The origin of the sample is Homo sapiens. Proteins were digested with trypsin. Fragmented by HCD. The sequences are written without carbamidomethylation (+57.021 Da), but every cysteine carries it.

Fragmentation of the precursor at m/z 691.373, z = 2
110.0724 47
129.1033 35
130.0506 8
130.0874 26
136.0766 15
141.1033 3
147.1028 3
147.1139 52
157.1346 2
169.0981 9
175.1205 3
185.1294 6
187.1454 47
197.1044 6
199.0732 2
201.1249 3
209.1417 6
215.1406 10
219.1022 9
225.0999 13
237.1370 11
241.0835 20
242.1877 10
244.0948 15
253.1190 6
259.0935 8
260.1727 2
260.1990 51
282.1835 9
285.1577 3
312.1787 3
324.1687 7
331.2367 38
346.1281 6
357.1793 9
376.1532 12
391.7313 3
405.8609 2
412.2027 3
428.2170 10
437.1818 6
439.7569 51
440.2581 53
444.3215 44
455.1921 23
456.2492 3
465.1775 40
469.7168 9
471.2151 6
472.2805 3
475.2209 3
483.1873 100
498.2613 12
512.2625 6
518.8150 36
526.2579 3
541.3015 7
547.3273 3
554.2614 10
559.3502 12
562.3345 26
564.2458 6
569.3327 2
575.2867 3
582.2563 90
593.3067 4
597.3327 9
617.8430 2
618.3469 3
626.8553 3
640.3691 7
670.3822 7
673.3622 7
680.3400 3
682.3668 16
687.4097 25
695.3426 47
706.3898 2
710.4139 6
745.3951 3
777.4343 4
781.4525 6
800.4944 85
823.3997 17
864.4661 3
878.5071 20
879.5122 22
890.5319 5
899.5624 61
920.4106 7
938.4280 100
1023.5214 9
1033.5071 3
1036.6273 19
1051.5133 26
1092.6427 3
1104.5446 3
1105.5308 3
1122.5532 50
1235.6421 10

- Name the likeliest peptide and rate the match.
  [Acetyl]-SESHVIQDIALK (prob. 99%)

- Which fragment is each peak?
  110.0724 → Imm-H
129.1033 → y1-H2O
130.0506 → b1
130.0874 → y1-NH3
147.1139 → y1
157.1346 → internal IA-CO
185.1294 → internal IA
197.1044 → internal SH-CO
209.1417 → internal HV-CO
225.0999 → internal SH
237.1370 → internal HV
241.0835 → b2-H2O
242.1877 → y2-H2O
244.0948 → internal QD
259.0935 → b2
260.1990 → y2
324.1687 → internal SHV
331.2367 → y3
346.1281 → b3
357.1793 → internal IQD
412.2027 → b7^2
428.2170 → internal QDIA
444.3215 → y4
455.1921 → a4
456.2492 → internal VIQD
465.1775 → b4-H2O
469.7168 → b8^2
483.1873 → b4
518.8150 → y9^2
526.2579 → b9^2
554.2614 → a5
559.3502 → y5
562.3345 → y10^2
564.2458 → b5-H2O
582.2563 → b5
617.8430 → y11-H2O^2
618.3469 → y11-H2O^2 iso1
626.8553 → y11^2
670.3822 → y6-NH3
682.3668 → prec-H2O^2
687.4097 → y6
695.3426 → b6
800.4944 → y7
823.3997 → b7
899.5624 → y8
920.4106 → b8-H2O
938.4280 → b8
1023.5214 → a9
1033.5071 → b9-H2O
1036.6273 → y9
1051.5133 → b9
1104.5446 → b10-H2O
1105.5308 → b10-NH3
1122.5532 → b10
1235.6421 → b11